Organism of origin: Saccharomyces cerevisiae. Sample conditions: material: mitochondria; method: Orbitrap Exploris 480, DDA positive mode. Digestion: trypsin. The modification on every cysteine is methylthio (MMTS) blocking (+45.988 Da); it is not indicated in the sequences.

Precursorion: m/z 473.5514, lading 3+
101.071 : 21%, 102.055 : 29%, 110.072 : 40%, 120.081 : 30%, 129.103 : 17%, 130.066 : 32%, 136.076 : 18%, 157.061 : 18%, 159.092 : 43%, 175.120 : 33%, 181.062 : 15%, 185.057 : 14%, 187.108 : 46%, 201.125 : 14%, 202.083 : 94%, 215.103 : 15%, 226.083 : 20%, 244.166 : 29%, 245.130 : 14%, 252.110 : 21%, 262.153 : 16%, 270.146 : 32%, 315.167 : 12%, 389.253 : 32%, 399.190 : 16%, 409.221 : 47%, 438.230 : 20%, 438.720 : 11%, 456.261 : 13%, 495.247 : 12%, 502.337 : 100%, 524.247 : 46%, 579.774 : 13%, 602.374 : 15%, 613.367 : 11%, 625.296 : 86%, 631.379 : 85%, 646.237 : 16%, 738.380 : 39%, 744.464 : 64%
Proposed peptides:
1) ENWNHITDFSR [99%]
PTMs: none
Elemental formula: C62H87N19O20
Theoretical neutral mass: 1417.6375 Da
Matched intensity: 38%
Neutral mass: 1417.632 Da
Residues the ladder does not order: E1-W3
Peak identities: 102.055 -> a1, 110.072 -> Imm-H, 120.081 -> Imm-F, 159.092 -> Imm-W, 175.120 -> y1, 226.083 -> b2-H2O, 262.153 -> y2, 409.221 -> y3, 438.230 -> y7 2+, 495.247 -> y8 2+, 524.247 -> y4, 579.774 -> y9-NH3 2+, 625.296 -> y5, 738.380 -> y6